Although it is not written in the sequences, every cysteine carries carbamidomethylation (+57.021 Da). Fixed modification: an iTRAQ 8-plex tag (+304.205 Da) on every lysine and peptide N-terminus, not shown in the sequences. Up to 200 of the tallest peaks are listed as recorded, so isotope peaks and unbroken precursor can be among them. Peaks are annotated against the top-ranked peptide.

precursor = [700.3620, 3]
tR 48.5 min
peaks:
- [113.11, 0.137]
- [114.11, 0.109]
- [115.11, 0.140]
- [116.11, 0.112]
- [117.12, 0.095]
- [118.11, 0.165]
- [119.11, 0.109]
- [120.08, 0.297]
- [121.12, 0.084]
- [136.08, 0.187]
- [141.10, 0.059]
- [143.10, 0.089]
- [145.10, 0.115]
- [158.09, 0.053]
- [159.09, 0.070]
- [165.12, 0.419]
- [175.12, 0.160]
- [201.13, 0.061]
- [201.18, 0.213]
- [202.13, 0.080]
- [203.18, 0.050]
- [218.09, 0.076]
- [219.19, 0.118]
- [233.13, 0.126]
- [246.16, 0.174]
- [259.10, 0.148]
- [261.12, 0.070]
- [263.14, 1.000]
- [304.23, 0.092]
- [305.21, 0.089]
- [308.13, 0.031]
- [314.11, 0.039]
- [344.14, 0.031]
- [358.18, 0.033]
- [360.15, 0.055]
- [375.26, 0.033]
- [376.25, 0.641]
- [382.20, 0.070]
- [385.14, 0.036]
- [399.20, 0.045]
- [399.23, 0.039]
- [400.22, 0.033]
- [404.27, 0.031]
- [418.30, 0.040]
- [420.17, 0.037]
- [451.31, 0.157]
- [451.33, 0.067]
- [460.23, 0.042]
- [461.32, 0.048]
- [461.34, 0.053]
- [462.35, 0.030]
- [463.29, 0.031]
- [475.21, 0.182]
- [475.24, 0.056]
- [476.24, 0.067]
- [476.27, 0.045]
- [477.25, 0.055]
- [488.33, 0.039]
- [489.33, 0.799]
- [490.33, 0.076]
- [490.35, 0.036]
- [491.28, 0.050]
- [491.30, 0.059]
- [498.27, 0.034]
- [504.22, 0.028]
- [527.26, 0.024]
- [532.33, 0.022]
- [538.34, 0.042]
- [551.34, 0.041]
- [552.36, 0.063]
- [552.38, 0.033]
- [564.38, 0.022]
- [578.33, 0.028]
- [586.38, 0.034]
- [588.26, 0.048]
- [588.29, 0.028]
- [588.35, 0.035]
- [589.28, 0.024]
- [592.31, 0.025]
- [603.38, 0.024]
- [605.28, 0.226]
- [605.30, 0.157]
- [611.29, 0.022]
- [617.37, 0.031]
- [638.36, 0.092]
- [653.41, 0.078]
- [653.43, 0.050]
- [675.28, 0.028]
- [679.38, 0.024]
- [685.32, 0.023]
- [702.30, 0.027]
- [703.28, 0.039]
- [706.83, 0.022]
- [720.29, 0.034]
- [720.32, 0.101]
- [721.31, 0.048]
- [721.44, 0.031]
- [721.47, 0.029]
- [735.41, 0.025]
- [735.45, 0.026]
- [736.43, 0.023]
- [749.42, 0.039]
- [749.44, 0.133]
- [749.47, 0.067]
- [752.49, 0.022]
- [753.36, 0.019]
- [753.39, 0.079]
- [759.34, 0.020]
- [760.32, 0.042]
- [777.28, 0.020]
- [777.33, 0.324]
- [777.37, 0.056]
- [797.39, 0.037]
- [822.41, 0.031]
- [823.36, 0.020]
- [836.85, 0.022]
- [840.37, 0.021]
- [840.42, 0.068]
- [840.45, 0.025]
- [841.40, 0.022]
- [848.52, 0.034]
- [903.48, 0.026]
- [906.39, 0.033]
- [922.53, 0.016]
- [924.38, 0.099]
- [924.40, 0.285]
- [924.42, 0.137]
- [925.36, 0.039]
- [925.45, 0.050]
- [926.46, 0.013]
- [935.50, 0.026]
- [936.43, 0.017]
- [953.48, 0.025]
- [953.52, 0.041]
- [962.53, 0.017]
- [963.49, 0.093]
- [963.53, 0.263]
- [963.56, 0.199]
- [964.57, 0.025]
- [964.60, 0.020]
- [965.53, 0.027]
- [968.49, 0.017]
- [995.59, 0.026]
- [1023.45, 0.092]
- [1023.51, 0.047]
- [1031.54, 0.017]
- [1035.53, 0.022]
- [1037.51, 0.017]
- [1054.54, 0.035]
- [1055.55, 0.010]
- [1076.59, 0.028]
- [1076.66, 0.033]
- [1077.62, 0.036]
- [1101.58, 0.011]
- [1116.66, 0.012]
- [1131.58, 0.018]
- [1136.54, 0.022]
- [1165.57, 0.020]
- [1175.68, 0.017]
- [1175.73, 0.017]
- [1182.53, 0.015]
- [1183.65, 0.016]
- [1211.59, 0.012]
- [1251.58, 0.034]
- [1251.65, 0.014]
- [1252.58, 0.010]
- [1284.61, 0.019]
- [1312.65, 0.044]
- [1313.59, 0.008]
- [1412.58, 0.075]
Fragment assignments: 113.11 (reporter ion) | 114.11 (reporter ion) | 115.11 (reporter ion) | 116.11 (reporter ion) | 117.12 (reporter ion) | 118.11 (reporter ion) | 119.11 (reporter ion) | 121.12 (reporter ion) | 136.08 (imm(Y)) | 158.09 (y(1)-NH3) | 175.12 (y(1)) | 246.16 (y(2)) | 376.25 (b(1)) | 461.34 (a(2)) | 462.35 (a(2) M+1) | 476.24 (y(4)) | 489.33 (b(2)) | 490.33 (b(2) M+1) | 586.38 (b(3)) | 588.26 (y(5)-NH3) | 605.30 (y(5)) | 702.30 (y(6)-H2O) | 703.28 (y(6)-NH3) | 720.32 (y(6)) | 749.44 (b(4)) | 760.32 (y(7)-NH3) | 777.33 (y(7)) | 848.52 (b(5)) | 906.39 (y(8)-H2O) | 924.40 (y(8)) | 963.56 (b(6)) | 964.57 (b(6) M+1) | 1136.54 (y(10)) | 1175.68 (b(8)) | 1251.58 (y(11)) | 1252.58 (y(11) M+1)
Candidate peptides:
* ALPYVDIVFGN[+0.9840]ETEAR (firm)
Molecular formula: C88[13C]7H147N22[15N]O30; Monoisotopic mass: 2098.0889 Da; Share of listed intensity explained: 37%; Backbone bonds with an ion: 13 of 15; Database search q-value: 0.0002; Source protein: Adenosine kinase (Ahy_A02g005504, A0A445E7D6); Position in protein: 212-227; Precursor neutral mass: 2098.064 Da; Stretches of unproven order: I7-V8, T13-E14

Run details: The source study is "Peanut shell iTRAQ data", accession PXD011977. Sampled organism(s): Arachis hypogaea. Conditions of this sample: run type: fraction series; material: shell; extract: high-pH reversed-phase peptide fraction; itraq channels: mixed treatment conditions. Cleaved with trypsin. Measured on TripleTOF 5600.